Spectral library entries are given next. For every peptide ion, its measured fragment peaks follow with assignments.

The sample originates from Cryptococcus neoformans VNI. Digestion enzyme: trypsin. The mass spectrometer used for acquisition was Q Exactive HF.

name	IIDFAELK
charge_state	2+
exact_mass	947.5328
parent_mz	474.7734
| mz | rel_int | assignment |
| --- | --- | --- |
| 69.070 | 2 |  |
| 70.066 | 2 |  |
| 72.081 | 6 |  |
| 74.060 | 1 |  |
| 84.081 | 2 | immonium K-NH3 |
| 86.097 | 100 | immonium L/I |
| 110.071 | 1 |  |
| 120.081 | 4 | immonium F |
| 129.102 | 3 | y1-H2O |
| 130.086 | 1 | y1-NH3 |
| 136.075 | 1 |  |
| 147.112 | 4 | y1 |
| 185.165 | 8 |  |
| 187.144 | 6 |  |
| 199.180 | 58 | a2 |
| 201.087 | 1 | int. AE |
| 201.123 | 4 | int. ID-CO |
| 213.159 | 3 |  |
| 215.139 | 2 |  |
| 227.175 | 14 | b2 |
| 229.118 | 2 | int. ID |
| 260.196 | 8 | y2 |
| 263.102 | 1 | int. DF |
| 334.139 | 2 | int. DFA |
| 342.201 | 2 | b3 |
| 389.239 | 2 | y3 |
| 460.275 | 2 | y4 |
| 463.181 | 5 | int. DFAE |
| 576.265 | 2 |  |
| 607.344 | 6 | y5 |
| 722.370 | 24 | y6 |
| 734.372 | 1 |  |
| 735.437 | 2 |  |
| 835.453 | 3 | y7 |
Match confidence: 99%

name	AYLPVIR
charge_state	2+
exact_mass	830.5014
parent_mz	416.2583
| mz | rel_int | assignment |
| --- | --- | --- |
| 60.045 | 1 |  |
| 70.066 | 5 | immonium P |
| 72.081 | 4 | immonium V |
| 84.081 | 2 |  |
| 86.097 | 71 | immonium L/I |
| 120.081 | 2 |  |
| 129.102 | 4 |  |
| 136.075 | 26 | immonium Y |
| 147.113 | 1 |  |
| 169.133 | 1 | int. PV-CO |
| 175.119 | 10 | y1 |
| 183.149 | 1 | int. LP-CO |
| 197.128 | 3 | int. PV |
| 199.180 | 21 |  |
| 201.123 | 1 |  |
| 207.112 | 71 | a2 |
| 211.144 | 1 | int. LP |
| 212.664 | 1 |  |
| 212.677 | 2 |  |
| 216.134 | 2 |  |
| 227.175 | 6 |  |
| 235.107 | 79 | b2 |
| 242.665 | 22 | y4²⁺ |
| 249.159 | 2 | int. YL-CO |
| 271.176 | 2 | y2-NH3 |
| 277.154 | 1 | int. YL |
| 288.202 | 3 | y2 |
| 299.207 | 8 | y5²⁺ |
| 303.170 | 2 |  |
| 310.212 | 1 | int. LPV |
| 331.161 | 2 |  |
| 348.191 | 4 | b3 |
| 371.227 | 1 |  |
| 377.195 | 1 |  |
| 387.271 | 5 | y3 |
| 467.296 | 3 | y4-NH3 |
| 484.323 | 100 | y4 |
| 547.301 | 1 |  |
| 597.407 | 29 | y5 |
| 604.322 | 18 |  |
| 717.405 | 2 |  |
Match confidence: 99%